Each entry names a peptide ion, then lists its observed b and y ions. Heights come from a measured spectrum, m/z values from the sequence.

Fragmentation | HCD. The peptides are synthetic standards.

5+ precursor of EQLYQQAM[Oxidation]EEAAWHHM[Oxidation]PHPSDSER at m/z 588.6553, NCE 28
175.12 181 y1, 258.11 212 b2, 345.66 199 y6++,
371.19 257 b3, 391.19 112 y3, 462.71 92 y8++,
511.22 88 y12+++, 534.26 169 b4, 558.58 391 y14+++,
601.59 346 y15+++, 604.76 196 y10++, 644.61 772 y16+++,
662.31 158 b5, 672.62 511 b16+++, 673.29 272 y11++,
690.31 317 y6, 693.62 999 y17+++, 717.30 628 y18+++,
759.98 195 y19+++, 766.33 122 y12++

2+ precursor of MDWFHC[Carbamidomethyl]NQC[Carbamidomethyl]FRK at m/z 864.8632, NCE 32
147.11 23 y1, 247.07 130 b2, 303.21 85 y2,
433.15 494 b3, 450.28 74 y3, 506.73 71 y7++,
575.26 923 y8++, 580.22 71 b4, 610.31 113 y4,
648.79 376 y9++, 717.28 171 b5, 738.37 121 y5,
741.83 656 y10++, 791.81 111 b11++, 799.34 168 y11++,
852.41 374 y6, 877.31 88 b6, 991.35 29 b7,
1012.45 999 y7, 1119.41 23 b8, 1149.50 869 y8,
1296.57 211 y9, 1482.65 28 y10

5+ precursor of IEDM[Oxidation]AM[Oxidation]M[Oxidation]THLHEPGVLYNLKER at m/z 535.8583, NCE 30
175.12 165 y1, 216.63 13 y3++, 243.13 430 b2,
273.17 21 y4++, 304.16 124 y2, 330.20 77 y5++,
358.16 88 b3, 396.90 656 y10+++, 411.73 193 y6++,
432.26 290 y3, 453.52 27 b11+++, 468.27 308 y7++,
485.60 52 y12+++, 496.54 35 b12+++, 505.20 38 b4,
517.80 62 y8++, 545.34 189 y4, 546.31 298 y9++,
568.98 66 y14+++, 594.84 999 y10++, 602.66 120 y15+++,
651.67 152 y16+++, 659.38 397 y5, 679.78 58 b11++,
700.68 186 y17+++, 724.36 315 y18+++, 727.89 59 y12++,
744.30 30 b12++, 784.43 41 y13++, 822.45 347 y6,
870.87 42 b15++, 935.53 168 y7, 1091.62 40 y9,
1188.67 80 y10

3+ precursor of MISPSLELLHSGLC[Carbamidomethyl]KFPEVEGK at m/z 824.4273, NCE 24
147.11 15 y1, 204.13 30 y2, 245.13 412 b2,
332.16 294 b3, 333.18 42 y3, 432.25 24 y4,
658.34 72 y6, 675.84 30 y12++, 744.37 76 y13++,
758.38 28 b7, 800.91 26 y14++, 805.41 58 y7,
857.45 53 y15++, 921.97 115 y16++, 933.50 30 y8,
978.52 60 y17++, 1022.03 104 y18++, 1070.05 24 b19++,
1070.56 643 y19++, 1093.53 35 y9, 1114.07 999 y20++,
1134.57 33 b20++, 1170.62 105 y21++